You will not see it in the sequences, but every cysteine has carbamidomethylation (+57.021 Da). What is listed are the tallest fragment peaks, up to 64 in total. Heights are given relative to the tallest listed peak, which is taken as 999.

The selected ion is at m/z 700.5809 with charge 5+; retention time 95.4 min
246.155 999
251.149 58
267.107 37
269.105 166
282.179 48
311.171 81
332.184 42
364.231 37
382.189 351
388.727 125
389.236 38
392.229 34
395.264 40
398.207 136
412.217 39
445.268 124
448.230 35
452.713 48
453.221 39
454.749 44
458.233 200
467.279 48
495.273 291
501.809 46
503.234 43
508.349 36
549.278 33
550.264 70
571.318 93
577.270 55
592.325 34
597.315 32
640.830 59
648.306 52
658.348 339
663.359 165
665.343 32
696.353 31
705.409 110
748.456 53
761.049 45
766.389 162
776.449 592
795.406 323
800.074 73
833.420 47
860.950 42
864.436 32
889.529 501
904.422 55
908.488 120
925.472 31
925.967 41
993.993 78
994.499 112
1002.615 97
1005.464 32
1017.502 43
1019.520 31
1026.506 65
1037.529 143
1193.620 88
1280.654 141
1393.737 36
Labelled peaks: y2 (246.155), int(HL) (251.149), int(HE) (267.107), b2 (269.105), int(PLA) (282.179), int(PNV) (311.171), int(HLI) (364.231), b3 (382.189), b7²⁺ (388.727), int(IPLA) (395.264), y7²⁺ (398.207), int(VTPN) (412.217), b8²⁺ (445.268), int(PNVH) (448.230), y8²⁺ (454.749), y4 (458.233), a4 (467.279), b4 (495.273), b9²⁺ (501.809), int(PLALL) (508.349), y5 (571.318), int(PNVHE) (577.270), b5 (592.325), y11²⁺ (597.315), y12²⁺ (640.830), int(PNVHEA) (648.306), y6 (658.348), b6 (705.409), y21³⁺ (766.389), b7 (776.449), y7 (795.406), y22³⁺ (800.074), y16²⁺ (860.950), b8 (889.529), y8 (908.488), y17²⁺ (925.472), y17²⁺ isotope (925.967), y18²⁺ (993.993), y18²⁺ isotope (994.499), b9 (1002.615), y9-H2O (1019.520), y9 (1037.529), y11 (1193.620), y12 (1280.654), y13 (1393.737)
Matches:
* MHLIPLALLVTPNVHEAQQLSGVEIHSLPDAR (prob. 99%)
Modifications: none | Elemental formula: C156H256N44O45S | Monoisotopic mass: 3497.8817 Da | Error: -3.9 ppm | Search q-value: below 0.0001 | Protein match: hydroxymethylpyrimidine kinase (thiD, A0A0K2G988) | Residues: 129-160 | Species: Nitrospira moscoviensis | Order not shown by the fragments: M1-H2, P12-V14, A17-Q19, G22-V23, P29-D30, A31-R32

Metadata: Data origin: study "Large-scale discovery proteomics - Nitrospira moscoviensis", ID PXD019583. The material is from Nitrospira moscoviensis. Conditions of this sample: run type: fraction series; strain: M-1; genome: NZ_CP011801.1; material: cells; medium: NOB mineral salts medium with nitrite; setting: membrane bioreactor, steady state; extract: soluble protein fraction, high pH reversed-phase fractionated; fraction: high pH fraction 8. The peptides come from proteins digested with trypsin. Spectrometer: Q Exactive.